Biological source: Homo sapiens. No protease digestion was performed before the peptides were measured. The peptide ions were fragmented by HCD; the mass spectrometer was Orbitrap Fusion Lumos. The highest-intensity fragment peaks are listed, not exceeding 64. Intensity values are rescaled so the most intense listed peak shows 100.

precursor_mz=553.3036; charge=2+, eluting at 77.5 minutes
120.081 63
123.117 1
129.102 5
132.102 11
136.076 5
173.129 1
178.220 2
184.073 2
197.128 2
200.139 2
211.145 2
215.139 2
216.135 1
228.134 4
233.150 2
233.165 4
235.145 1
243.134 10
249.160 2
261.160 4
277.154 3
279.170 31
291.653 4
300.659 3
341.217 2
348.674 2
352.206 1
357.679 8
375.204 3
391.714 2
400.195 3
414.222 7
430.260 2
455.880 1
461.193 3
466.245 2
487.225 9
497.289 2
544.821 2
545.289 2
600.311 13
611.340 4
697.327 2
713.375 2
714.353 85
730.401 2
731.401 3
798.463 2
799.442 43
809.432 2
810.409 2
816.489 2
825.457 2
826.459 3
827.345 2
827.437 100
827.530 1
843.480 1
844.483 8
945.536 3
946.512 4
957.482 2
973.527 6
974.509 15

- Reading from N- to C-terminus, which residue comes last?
  Leucine or isoleucine [L/I].

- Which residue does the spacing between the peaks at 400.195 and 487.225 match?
  The gap comes to 87.030. The residue that fits is serine (S), residue mass 87.032.

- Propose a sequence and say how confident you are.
  RQDSINLFL
Assignment confidence: 99%

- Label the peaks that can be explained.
  120.081 imm F; 132.102 y1; 200.139 internal-IN-CO; 228.134 internal-IN; 261.160 y2-H2O; 279.170 y2; 291.653 b5-H2O²⁺; 300.659 b5²⁺; 341.217 internal-INL; 348.674 b6-H2O²⁺; 357.679 b6²⁺; 375.204 internal-NLF; 400.195 b3; 414.222 b7²⁺; 487.225 b4; 600.311 b5; 697.327 b6-NH3; 714.353 b6; 799.442 a7; 809.432 b7-H2O; 810.409 b7-NH3; 827.437 b7; 946.512 a8; 957.482 b8-NH3; 974.509 b8

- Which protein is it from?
  Polyphosphoinositide phosphatase (FIG4, Q92562), residues 587 to 595.

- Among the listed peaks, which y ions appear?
  y1 and y2.